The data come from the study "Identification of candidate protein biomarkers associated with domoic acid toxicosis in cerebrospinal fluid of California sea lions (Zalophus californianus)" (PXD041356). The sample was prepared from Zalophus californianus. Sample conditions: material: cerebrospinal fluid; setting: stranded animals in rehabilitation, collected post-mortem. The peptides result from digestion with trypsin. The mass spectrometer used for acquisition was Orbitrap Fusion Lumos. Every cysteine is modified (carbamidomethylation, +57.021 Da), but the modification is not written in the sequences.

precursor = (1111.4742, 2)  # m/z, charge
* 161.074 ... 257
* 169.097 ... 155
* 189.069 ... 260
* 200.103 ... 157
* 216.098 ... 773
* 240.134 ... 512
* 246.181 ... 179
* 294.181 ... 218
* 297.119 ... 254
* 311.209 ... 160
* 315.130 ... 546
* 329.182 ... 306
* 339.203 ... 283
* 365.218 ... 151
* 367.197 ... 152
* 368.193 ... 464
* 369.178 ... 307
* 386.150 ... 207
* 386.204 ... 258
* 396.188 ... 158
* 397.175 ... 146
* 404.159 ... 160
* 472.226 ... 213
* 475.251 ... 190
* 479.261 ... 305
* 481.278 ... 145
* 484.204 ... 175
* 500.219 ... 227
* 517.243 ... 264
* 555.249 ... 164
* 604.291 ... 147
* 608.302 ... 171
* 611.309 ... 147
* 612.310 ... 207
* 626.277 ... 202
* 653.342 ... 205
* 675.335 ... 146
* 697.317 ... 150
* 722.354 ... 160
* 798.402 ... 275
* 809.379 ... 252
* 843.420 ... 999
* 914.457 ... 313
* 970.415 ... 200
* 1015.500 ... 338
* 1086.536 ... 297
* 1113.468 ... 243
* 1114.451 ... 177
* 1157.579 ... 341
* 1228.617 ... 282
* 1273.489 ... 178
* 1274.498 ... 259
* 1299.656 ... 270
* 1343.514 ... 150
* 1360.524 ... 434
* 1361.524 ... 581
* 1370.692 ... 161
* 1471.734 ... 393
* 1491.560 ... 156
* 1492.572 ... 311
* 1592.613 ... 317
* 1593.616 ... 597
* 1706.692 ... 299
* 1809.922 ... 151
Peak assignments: 161.074 (a2) | 189.069 (b2) | 294.181 (y2) | 329.182 (internal-SQL) | 365.218 (y3) | 386.150 (b4-H2O) | 404.159 (b4) | 479.261 (y4) | 500.219 (b5-NH3) | 517.243 (b5) | 608.302 (y5) | 809.379 (y7) | 1113.468 (y10) | 1273.489 (y11) | 1274.498 (y11 13C) | 1360.524 (y12) | 1361.524 (y12 13C) | 1491.560 (y13) | 1592.613 (y14) | 1593.616 (y14 13C)
Peptide call: GMSQLITMSCGSCSNENAFK (99%)
PTMs: only the fixed ones
Chemical formula: C88H144N26O33S4
Mass error: +3.0 ppm
Intensity explained: 32%
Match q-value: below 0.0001
Protein match: 4-aminobutyrate aminotransferase, mitochondrial (ABAT, A0A6J2ELP6)
Residues: 154-173
Protein's organism: Zalophus californianus
Neutral mass: 2220.934 Da
Stretches of unproven order: G1-M2, S3-Q4, G11-C13, S14-N15, F19-K20
Probable co-eluting peptide: QADVPAAVTAAAAATAPAAEDAAAK (2+, m/z 1112.07): 200.103 (b2) | 315.130 (b3) | 475.251 (y5) | 604.291 (y6) | 675.335 (y7) | 843.420 (y9) | 914.457 (y10) | 1015.500 (y11) | 1086.536 (y12) | 1157.579 (y13) | 1228.617 (y14) | 1299.656 (y15) | 1370.692 (y16) | 1471.734 (y17) | 1809.922 (y21)